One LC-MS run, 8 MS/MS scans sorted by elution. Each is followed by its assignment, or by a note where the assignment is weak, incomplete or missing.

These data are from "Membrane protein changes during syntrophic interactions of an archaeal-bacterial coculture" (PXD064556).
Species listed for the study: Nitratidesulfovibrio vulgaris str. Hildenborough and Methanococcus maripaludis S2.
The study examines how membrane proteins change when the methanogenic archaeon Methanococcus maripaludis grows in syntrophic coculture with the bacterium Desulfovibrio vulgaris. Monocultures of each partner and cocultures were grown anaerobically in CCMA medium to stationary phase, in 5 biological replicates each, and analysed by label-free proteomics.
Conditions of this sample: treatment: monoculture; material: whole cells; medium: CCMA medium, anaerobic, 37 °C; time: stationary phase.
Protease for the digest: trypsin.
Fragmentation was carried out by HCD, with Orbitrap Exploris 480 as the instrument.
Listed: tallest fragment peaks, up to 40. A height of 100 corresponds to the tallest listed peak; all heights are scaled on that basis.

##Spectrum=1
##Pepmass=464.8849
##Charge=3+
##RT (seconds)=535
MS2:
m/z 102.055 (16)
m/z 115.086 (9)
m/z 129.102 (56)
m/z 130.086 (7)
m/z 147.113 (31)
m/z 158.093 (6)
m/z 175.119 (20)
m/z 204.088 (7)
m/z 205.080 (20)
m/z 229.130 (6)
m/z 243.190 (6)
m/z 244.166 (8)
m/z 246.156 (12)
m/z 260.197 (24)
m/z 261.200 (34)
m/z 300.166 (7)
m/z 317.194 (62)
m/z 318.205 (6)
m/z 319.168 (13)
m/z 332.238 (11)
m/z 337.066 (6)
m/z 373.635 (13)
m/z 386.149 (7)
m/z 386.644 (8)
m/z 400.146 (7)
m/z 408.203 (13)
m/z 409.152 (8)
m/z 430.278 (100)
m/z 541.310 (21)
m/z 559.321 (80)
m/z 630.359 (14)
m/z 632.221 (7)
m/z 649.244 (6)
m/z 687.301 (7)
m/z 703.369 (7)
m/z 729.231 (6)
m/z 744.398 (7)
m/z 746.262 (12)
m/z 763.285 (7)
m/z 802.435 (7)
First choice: not identified

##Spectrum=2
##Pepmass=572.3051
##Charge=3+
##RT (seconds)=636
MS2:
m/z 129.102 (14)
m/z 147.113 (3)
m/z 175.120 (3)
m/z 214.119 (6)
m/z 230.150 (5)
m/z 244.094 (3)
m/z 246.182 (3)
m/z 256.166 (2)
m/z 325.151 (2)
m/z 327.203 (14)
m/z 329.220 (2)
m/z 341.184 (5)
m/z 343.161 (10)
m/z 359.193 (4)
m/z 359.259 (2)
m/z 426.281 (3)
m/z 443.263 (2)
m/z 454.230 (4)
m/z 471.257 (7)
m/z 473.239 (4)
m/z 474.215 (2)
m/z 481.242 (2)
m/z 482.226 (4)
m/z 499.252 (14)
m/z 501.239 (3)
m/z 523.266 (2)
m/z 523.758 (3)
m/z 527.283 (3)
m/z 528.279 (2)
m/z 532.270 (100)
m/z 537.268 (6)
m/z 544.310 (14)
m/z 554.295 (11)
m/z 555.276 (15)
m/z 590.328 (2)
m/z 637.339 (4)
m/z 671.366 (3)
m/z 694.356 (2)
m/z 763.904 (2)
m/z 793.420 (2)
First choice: none found

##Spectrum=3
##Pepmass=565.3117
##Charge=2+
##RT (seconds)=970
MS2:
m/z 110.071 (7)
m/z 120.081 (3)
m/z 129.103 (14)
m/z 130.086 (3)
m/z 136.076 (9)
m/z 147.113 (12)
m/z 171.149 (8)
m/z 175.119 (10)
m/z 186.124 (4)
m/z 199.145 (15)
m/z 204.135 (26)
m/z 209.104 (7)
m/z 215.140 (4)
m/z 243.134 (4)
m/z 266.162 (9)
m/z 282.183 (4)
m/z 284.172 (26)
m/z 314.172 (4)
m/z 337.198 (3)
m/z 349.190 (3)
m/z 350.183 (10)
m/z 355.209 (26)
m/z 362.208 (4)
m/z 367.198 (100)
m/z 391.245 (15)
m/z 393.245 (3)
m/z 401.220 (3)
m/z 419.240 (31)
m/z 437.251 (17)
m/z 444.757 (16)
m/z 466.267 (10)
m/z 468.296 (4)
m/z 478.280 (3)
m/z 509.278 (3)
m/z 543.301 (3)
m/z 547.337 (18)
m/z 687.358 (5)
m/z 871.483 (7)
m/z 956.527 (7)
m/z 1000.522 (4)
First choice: TNEMRPLLR
Probability correct: 0.35
Ions assigned:
175.119 → y1
393.245 → y6(2+)

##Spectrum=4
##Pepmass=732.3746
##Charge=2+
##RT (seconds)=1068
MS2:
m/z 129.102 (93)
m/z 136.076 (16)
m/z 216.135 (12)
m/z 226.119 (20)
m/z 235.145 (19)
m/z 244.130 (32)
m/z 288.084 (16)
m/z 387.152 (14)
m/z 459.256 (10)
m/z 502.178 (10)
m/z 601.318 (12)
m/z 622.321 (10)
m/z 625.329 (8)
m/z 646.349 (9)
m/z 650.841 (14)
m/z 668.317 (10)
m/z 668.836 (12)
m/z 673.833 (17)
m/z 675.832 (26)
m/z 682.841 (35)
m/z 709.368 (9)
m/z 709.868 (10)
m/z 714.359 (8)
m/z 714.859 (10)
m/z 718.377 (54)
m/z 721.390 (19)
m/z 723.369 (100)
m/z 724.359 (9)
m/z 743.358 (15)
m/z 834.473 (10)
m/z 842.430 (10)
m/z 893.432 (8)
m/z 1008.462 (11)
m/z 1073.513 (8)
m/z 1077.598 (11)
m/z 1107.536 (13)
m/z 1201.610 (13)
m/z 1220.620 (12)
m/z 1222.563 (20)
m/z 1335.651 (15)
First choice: no confident match

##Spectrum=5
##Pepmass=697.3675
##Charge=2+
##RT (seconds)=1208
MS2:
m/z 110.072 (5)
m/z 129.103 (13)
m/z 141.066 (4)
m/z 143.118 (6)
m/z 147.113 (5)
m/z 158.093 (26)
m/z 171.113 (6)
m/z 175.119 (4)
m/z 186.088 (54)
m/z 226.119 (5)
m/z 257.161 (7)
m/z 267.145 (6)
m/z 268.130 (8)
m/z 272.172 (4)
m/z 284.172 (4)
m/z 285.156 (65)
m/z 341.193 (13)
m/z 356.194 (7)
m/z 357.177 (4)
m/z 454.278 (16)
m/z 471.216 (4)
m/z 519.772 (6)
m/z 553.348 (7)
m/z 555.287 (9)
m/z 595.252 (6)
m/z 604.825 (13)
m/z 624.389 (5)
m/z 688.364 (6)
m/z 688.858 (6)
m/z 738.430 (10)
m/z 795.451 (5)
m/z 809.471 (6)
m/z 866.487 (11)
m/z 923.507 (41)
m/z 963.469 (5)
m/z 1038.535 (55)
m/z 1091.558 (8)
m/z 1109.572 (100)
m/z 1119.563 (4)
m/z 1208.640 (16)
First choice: GGK(ac)ADGASIATYLK
Probability correct: 0.75
Ions assigned:
1109.572 → y11
285.156 → b3
1038.535 → y10
923.507 → y9
129.103 → y1-H2O
866.487 → y8
555.287 → y11(2+)
268.130 → b3-NH3
1091.558 → y11-H2O
257.161 → a3
356.194 → b4
519.772 → y10(2+)
688.858 → precursor-NH3(2+)
143.118 → Imm-K(ac)
688.364 → precursor-H2O(2+)
267.145 → b3-H2O
147.113 → y1
795.451 → y7
471.216 → b5

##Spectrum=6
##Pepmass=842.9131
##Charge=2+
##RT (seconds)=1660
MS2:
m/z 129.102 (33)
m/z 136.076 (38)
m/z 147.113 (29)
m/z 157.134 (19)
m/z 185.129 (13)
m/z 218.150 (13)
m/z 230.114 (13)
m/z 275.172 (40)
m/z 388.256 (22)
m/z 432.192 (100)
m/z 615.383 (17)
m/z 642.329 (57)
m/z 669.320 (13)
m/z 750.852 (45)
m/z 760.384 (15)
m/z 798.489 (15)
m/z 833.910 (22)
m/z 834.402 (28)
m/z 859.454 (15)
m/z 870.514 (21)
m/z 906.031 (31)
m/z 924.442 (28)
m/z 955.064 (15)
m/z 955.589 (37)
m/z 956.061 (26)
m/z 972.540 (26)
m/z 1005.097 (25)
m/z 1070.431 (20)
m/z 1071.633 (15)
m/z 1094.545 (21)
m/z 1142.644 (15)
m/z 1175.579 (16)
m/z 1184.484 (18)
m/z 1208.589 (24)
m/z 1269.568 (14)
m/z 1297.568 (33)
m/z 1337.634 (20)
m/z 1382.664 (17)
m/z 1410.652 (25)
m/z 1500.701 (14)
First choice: unknown

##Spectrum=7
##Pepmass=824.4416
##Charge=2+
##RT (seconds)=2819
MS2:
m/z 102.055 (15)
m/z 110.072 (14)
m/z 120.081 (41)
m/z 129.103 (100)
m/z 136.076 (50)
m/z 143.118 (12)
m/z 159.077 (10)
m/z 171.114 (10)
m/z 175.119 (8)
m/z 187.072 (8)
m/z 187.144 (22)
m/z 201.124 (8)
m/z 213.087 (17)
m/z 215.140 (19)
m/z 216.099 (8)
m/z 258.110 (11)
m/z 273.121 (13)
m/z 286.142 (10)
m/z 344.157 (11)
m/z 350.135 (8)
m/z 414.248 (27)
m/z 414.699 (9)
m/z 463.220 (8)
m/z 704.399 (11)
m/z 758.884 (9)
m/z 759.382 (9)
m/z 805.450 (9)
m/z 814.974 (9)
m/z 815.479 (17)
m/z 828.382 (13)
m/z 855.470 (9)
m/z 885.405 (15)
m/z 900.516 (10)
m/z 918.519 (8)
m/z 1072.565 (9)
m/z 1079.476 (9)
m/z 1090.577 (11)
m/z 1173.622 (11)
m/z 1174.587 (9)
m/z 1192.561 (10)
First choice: no confident match

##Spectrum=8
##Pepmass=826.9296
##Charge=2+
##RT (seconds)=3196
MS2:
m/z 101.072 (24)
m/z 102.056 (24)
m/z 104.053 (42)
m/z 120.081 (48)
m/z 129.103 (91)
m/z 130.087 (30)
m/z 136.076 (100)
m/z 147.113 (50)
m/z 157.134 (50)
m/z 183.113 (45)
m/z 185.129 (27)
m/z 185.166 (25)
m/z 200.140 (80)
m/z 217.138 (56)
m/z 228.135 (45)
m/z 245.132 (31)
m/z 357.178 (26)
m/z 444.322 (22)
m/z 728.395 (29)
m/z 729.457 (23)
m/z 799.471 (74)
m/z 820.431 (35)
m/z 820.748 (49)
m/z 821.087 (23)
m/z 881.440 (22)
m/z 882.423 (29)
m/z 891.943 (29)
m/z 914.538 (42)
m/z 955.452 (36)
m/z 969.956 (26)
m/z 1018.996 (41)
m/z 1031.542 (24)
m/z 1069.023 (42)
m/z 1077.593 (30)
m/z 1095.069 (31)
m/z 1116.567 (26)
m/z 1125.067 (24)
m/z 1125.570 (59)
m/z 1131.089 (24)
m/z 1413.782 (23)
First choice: no peptide assigned